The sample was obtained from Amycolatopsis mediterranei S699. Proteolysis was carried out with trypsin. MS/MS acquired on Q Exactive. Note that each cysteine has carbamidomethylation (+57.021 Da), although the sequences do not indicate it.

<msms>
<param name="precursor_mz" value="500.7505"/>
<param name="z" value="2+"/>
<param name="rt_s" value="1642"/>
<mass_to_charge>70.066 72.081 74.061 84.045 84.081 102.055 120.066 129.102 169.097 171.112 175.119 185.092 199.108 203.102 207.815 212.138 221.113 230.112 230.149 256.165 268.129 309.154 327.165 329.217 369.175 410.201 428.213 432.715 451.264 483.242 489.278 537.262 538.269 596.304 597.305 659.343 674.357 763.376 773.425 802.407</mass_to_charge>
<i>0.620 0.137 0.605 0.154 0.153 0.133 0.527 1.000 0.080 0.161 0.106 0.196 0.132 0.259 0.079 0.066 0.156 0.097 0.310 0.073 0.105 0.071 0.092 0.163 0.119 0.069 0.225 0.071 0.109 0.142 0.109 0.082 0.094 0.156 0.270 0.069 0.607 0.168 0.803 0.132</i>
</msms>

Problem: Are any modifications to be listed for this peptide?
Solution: No.

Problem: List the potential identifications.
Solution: TPTQPAPSTT (95%)

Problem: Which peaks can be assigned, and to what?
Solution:
imm P: 70.066
a1: 74.061
imm Q-NH3: 84.045
y1-H2O: 102.055
y1: 120.066
a2: 171.112
b2: 199.108
y2-H2O: 203.102
y2: 221.113
int(PTQ-H2O): 309.154
int(PTQ): 327.165
b4-H2O: 410.201
b4: 428.213
b6: 596.304

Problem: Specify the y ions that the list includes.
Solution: y1 and y2.

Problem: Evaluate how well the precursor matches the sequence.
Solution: With a calculated m/z of 500.7509, the error comes to -0.8 ppm.

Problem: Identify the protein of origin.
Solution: Proteasome subunit alpha (prcA, A0A9R0NZH2), residues 188 to 197.